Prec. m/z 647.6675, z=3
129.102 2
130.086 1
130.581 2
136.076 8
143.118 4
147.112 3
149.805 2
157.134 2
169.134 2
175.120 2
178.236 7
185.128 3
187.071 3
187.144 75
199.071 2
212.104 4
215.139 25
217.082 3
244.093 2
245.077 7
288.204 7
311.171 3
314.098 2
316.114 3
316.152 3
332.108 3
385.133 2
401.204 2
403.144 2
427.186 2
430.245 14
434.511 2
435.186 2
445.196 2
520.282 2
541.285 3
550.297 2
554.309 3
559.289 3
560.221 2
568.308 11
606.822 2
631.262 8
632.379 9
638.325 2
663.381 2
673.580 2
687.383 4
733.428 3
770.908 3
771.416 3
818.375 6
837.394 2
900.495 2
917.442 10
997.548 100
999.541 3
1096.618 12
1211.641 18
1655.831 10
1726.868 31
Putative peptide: TLADESLDVPNVKEPWK [almost certain]
PTMs: none
Molecular formula: C87H137N21O29
Precursor mass error: -4.3 ppm
Intensity explained: 77%
Backbone bonds with an ion: 11 of 16
Observed mass: 1939.981 Da
Order taken from the database: T1-L2, E5-L7, N11-V12, P15-W16
Ions assigned: y1-H2O 129.10 | y1-NH3 130.09 | y1 147.11 | int(LA-CO) 157.13 | int(LA) 185.13 | int(AD) 187.07 | a2 187.14 | int(ES-H2O) 199.07 | int(PN) 212.10 | b2 215.14 | int(ES) 217.08 | int(DE) 245.08 | int(VPN) 311.17 | int(DES-H2O) 314.10 | int(ADE) 316.11 | int(SLD) 316.15 | int(DES) 332.11 | b4 401.20 | int(ADES) 403.14 | y3 430.25 | int(DESL) 445.20 | y4 559.29 | int(PNVKE) 568.31 | y5 687.38 | y13++ 770.91 | y13++ 13C 771.42 | y7 900.50 | y8 997.55 | y9 1096.62 | y10 1211.64 | y14 1655.83 | y15 1726.87

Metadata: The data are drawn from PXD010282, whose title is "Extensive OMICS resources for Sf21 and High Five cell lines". Species listed for the study: Spodoptera frugiperda and Trichoplusia ni. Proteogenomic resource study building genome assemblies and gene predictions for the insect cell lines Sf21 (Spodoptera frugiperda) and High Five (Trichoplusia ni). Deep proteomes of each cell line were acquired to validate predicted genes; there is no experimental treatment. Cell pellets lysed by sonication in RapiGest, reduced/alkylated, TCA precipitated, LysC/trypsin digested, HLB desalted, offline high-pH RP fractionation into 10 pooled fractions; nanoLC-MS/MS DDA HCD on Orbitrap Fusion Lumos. The sample: strain: High Five; material: cells; extract: tryptic peptides, high pH reversed-phase prefractionated; method: MaxQuant Andromeda peak list, HCD FTMS. The proteins had been digested by trypsin. Fragment m/z values are singly charged equivalents where a charge could be assigned, and as recorded otherwise.